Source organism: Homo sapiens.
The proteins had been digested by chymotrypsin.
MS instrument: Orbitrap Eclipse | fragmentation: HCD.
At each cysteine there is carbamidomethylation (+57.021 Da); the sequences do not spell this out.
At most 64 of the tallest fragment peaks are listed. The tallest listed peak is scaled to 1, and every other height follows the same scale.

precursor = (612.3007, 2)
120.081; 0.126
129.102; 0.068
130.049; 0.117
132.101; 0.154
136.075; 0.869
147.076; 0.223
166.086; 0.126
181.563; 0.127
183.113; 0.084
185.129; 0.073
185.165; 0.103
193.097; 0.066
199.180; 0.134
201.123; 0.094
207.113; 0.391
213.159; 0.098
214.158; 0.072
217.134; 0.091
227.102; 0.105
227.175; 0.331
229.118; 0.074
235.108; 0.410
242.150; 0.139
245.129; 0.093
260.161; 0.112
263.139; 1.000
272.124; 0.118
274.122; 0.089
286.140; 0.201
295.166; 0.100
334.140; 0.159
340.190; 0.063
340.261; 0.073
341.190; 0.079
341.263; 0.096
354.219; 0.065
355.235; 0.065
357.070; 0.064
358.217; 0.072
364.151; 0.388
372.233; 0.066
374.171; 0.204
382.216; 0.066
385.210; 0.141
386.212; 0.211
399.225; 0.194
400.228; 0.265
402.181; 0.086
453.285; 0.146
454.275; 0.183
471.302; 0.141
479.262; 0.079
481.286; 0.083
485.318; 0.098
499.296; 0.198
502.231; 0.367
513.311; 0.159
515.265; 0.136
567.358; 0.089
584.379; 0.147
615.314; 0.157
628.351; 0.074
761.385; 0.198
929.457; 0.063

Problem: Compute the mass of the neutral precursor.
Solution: (m/z − 1.00728) × 2 = 1222.587 Da.

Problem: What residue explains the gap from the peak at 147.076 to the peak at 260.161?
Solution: The gap equals 113.085 and corresponds to leucine or isoleucine (L/I), which has a residue mass of 113.084.

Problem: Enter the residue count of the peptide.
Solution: 10 amino acid residues.

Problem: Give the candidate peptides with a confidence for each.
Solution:
  SFEVPFEQIQ - 99%

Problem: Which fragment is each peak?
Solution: [(147.076, "y1"), (260.161, "y2"), (761.385, "y6"), (235.108, "b2"), (364.151, "b3"), (130.049, "y1-NH3"), (242.150, "y2-H2O"), (207.113, "a2"), (120.081, "Imm-F")]

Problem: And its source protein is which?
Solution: Synaptotagmin-1 (SYT1, P21579), residues 345 to 354.